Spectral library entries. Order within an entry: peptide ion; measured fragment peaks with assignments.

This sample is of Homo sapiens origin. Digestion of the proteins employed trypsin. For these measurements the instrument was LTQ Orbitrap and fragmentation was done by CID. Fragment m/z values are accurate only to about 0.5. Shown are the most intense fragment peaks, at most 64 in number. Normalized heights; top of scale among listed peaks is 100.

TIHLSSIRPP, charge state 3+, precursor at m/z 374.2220
142.9 19
187.0 9
213.2 6 y2+
215.0 9
233.1 3
241.8 23 y4++
243.1 21
244.7 4
249.2 3
251.1 4
254.0 15
258.5 4
267.6 5
276.4 10
277.3 4
285.5 9 y5++
297.4 4
302.4 44
310.2 5
311.2 5
312.3 4
327.5 3
333.2 4
337.0 4
338.3 5
346.7 3
351.3 9 y3-H2O+
352.3 7
353.8 7
355.4 9
356.3 20
357.2 4
358.8 5
362.4 100
363.2 17
364.3 8
365.1 13
366.4 4
391.3 4
396.2 3
427.1 6
428.6 4
435.8 5
445.2 17
450.8 4
454.0 17 y8++
454.9 7
465.3 6
472.3 4
482.4 12 y4+
501.5 8
504.4 15
505.3 12
506.3 5
510.6 7
518.4 4
552.4 7 b5+
569.5 9 y5+
578.5 3
603.3 32
604.2 9
621.4 8 b6-H2O+
639.4 6
656.5 4 y6+
How sure: very high

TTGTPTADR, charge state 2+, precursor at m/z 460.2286
147.1 6
175.0 16 y1+ or a2+
185.0 6 b2-H2O+
202.9 12 b2+
208.9 10
232.4 6
246.2 6
249.0 25
260.3 10 b3+
273.9 11
277.1 10
299.0 6
312.3 8
314.1 10
342.8 21
361.2 21 y3+ or b4+
367.0 8
368.4 6
376.2 7
380.0 6
382.8 8
391.9 7
399.2 13
415.4 7
424.3 8
425.3 8
426.5 7
427.6 6
429.0 7
433.0 6
435.8 22
437.6 10
441.5 25
442.5 57
443.5 7
445.7 9
447.8 62
448.6 11
450.1 47
451.1 100 parent-H2O++
451.8 20
453.3 8
519.3 7
527.5 7
553.4 6
558.1 7
559.5 38 y5+
571.3 6
575.2 14
584.4 7
605.4 12
606.8 6
630.4 6 b7+
641.3 49
642.5 16
643.3 8
660.5 8
675.3 8
711.3 8
717.4 27 y7+
733.3 25
734.4 30
735.4 11
812.8 6
How sure: very high